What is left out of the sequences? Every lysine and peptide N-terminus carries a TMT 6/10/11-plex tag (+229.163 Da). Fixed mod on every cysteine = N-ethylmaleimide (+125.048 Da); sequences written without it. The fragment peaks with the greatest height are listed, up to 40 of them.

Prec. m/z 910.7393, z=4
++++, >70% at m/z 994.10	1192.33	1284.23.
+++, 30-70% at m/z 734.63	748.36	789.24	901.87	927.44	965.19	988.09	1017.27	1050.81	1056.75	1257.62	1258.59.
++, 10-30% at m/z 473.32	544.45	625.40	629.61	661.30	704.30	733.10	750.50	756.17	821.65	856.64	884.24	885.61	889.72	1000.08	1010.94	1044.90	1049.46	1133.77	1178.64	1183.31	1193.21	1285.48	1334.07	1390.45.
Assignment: GHHVAQLDPLGILDADLDSSVPADIISSTD[-18.0106]K - long shot
Precursor neutral mass: 3638.928 Da
Annotation:
y2	473.32
y4	661.30
y5	748.36
y10	1257.62
y10²⁺	629.61
b8²⁺	544.45
b12²⁺	734.63
b15²⁺	884.24
b18³⁺	704.30
b19³⁺	733.10
b21²⁺	1192.33
b24²⁺	1334.07
b24³⁺	889.72
b25²⁺	1390.45
b25³⁺	927.44
b26³⁺	965.19
b27³⁺	994.10
b29³⁺	1056.75
b20-H2O²⁺	1133.77
b21-H2O²⁺	1183.31
y10+i	1258.59

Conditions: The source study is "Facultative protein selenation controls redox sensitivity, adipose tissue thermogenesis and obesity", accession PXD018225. Sample organism: Mus musculus. Peptides were produced with trypsin as the protease. Recorded with CID fragmentation (instrument: LTQ Orbitrap Velos). Fragment m/z values are accurate only to about 0.5.